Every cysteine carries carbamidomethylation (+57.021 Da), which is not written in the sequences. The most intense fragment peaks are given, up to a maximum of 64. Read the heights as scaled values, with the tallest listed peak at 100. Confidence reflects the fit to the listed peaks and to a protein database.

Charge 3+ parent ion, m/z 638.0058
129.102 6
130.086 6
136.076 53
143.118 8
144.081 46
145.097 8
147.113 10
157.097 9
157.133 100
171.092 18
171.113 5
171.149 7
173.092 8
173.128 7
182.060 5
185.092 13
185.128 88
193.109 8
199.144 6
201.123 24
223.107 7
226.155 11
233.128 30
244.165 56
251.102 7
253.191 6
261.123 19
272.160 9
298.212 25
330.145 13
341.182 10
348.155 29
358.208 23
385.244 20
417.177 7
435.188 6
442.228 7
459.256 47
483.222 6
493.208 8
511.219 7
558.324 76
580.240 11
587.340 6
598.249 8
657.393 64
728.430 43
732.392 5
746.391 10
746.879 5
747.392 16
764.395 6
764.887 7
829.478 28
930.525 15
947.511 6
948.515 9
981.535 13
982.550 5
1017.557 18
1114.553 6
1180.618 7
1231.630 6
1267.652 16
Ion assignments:
147.113 → y1
244.165 → y2
358.208 → y3
459.256 → y4
558.324 → y5
657.393 → y6
728.430 → y7
829.478 → y8
930.525 → y9
1017.557 → y10
1180.618 → y11
1267.652 → y12
764.395 → y14^2
185.128 → b2
298.212 → b3
385.244 → b4
732.392 → b7
129.102 → y1-H2O
130.086 → y1-NH3
226.155 → y2-H2O
341.182 → y3-NH3
442.228 → y4-NH3
157.133 → a2
143.118 → int AV-CO
145.097 → int TA-CO
157.097 → int SP-CO
171.113 → int AV
171.149 → int VV-CO
173.092 → int TA
173.128 → int LS-CO
185.092 → int SP
199.144 → int VV
201.123 → int LS
223.107 → int YS-CO
233.128 → int PY-CO
251.102 → int YS
261.123 → int PY
272.160 → int TAV
330.145 → int SPY-H2O
348.155 → int SPY
435.188 → int SPYS
511.219 → int PYSY
598.249 → int PYSYS
136.076 → Y immonium
Candidates, best first: {"ALLSPYSYSTTAVVTNPK": "very high, 99%"}
Molecular formula: C87H138N20O28; Precursor mass error: -1.8 ppm; Explained intensity: 82%; Protein match: Transthyretin (TTR, P02766); Location: 129-146; Order not fixed by the main ion series: A1-L2, P5-Y6

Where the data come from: The sample originates from Homo sapiens. Development of a rapid single-run LC-MS workflow (plasma proteome profiling) to quantify hundreds of plasma proteomes, including from finger-prick blood, with 20 min gradients. Runs include reproducibility replicates, repeated sampling of individuals over days and times of day, serum from individuals over time, dilution and contamination tests, and pre-fractionated plasma for a deep reference proteome. The sample: extract: depleted plasma, basic reversed-phase peptide fraction; fraction: 4. Ion dissociation was performed by HCD.